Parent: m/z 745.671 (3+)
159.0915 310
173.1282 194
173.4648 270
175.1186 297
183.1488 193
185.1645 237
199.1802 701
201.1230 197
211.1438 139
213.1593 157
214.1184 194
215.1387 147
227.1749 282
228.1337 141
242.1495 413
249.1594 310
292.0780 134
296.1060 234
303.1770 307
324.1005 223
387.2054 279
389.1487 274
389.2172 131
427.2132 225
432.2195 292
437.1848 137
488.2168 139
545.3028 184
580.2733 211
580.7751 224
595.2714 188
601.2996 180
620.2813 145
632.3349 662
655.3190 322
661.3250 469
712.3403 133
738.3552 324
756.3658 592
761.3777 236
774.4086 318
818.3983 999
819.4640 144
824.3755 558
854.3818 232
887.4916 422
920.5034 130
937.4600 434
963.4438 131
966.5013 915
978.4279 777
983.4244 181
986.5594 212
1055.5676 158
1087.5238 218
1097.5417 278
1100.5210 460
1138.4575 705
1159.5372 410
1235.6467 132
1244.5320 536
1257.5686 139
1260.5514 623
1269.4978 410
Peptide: AFEHGLTPIMC(cam)C(cam)GESLEQR (secure)
Mods: carbamidomethylation on C11 and carbamidomethylation on C12 | Monoisotopic mass: 2233.9918 Da | Matched intensity: 39% | Backbone bonds with an ion: 13 of 18 | Order not fixed by the main ion series: A1-L6
Interpreted peaks:
159.0915 310 ?
173.1282 194 ?
173.4648 270 ?
175.1186 297 y1
183.1488 193 ?
185.1645 237 ?
199.1802 701 ?
201.1230 197 ?
211.1438 139 ?
213.1593 157 ?
214.1184 194 ?
215.1387 147 ?
227.1749 282 ?
228.1337 141 ?
242.1495 413 ?
249.1594 310 ?
292.0780 134 ?
296.1060 234 ?
303.1770 307 y2
324.1005 223 ?
387.2054 279 ?
389.1487 274 ?
389.2172 131 ?
427.2132 225 b8(2+)
432.2195 292 y3
437.1848 137 ?
488.2168 139 ?
545.3028 184 y4
580.2733 211 ?
580.7751 224 ?
595.2714 188 ?
601.2996 180 ?
620.2813 145 b11-H2O(2+)
632.3349 662 y5
655.3190 322 b6
661.3250 469 ?
712.3403 133 ?
738.3552 324 b7-H2O
756.3658 592 b7
761.3777 236 y6
774.4086 318 ?
818.3983 999 y7
819.4640 144 ?
824.3755 558 ?
854.3818 232 ?
887.4916 422 ?
920.5034 130 ?
937.4600 434 ?
963.4438 131 ?
966.5013 915 b9
978.4279 777 y8
983.4244 181 ?
986.5594 212 ?
1055.5676 158 ?
1087.5238 218 ?
1097.5417 278 b10
1100.5210 460 ?
1138.4575 705 y9
1159.5372 410 ?
1235.6467 132 ?
1244.5320 536 ?
1257.5686 139 b11
1260.5514 623 ?
1269.4978 410 y10

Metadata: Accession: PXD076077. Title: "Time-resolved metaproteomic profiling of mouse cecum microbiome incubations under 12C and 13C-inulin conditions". Proteolytic enzyme: trypsin. Instrument = Orbitrap Fusion; fragmentation = HCD.